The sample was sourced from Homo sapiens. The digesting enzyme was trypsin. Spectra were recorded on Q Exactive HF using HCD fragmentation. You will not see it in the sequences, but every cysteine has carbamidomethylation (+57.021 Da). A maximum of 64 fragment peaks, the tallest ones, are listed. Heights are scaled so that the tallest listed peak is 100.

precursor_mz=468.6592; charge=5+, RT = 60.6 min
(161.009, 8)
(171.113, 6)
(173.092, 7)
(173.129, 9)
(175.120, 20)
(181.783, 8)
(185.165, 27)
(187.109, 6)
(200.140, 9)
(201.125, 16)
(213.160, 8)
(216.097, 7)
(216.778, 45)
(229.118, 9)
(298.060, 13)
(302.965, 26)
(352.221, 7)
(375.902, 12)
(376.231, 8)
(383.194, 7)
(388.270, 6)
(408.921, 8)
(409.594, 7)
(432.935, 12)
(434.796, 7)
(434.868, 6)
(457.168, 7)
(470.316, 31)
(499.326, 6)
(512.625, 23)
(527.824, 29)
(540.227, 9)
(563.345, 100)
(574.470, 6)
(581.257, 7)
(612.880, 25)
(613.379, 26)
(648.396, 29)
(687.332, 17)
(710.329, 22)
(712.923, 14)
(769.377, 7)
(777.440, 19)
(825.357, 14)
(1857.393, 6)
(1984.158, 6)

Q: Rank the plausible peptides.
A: VLNTGSDVEEAVADALKKPARR - firm

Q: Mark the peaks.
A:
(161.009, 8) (?)
(171.113, 6) (internal AV)
(173.092, 7) (?)
(173.129, 9) (?)
(175.120, 20) (y1)
(181.783, 8) (?)
(185.165, 27) (a2)
(187.109, 6) (?)
(200.140, 9) (?)
(201.125, 16) (internal VE-28)
(213.160, 8) (b2)
(216.097, 7) (internal NT)
(216.778, 45) (?)
(229.118, 9) (internal VE)
(298.060, 13) (?)
(302.965, 26) (?)
(352.221, 7) (y9^3+)
(375.902, 12) (y10^3+)
(376.231, 8) (?)
(383.194, 7) (?)
(388.270, 6) (?)
(408.921, 8) (y11^3+)
(409.594, 7) (?)
(432.935, 12) (?)
(434.796, 7) (y7^2+)
(434.868, 6) (?)
(457.168, 7) (?)
(470.316, 31) (y8^2+)
(499.326, 6) (?)
(512.625, 23) (?)
(527.824, 29) (y9^2+)
(540.227, 9) (?)
(563.345, 100) (y10^2+)
(574.470, 6) (?)
(581.257, 7) (?)
(612.880, 25) (y11^2+)
(613.379, 26) (y11^2+ M+1)
(648.396, 29) (y12^2+)
(687.332, 17) (b7)
(710.329, 22) (?)
(712.923, 14) (y13^2+)
(769.377, 7) (b8-17)
(777.440, 19) (y14^2+)
(825.357, 14) (?)
(1857.393, 6) (?)
(1984.158, 6) (?)

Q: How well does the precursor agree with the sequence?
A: m/z (calc) = 468.6594; error = -0.4 ppm.

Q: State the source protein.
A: CLIP-associating protein 2 (CLASP2, O75122), residues 591 to 612.

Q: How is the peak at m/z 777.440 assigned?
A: At m/z 777.440 the ion is y14^2+, which denotes the last 14 residues (EEAVADALKKPARR), charge 2+.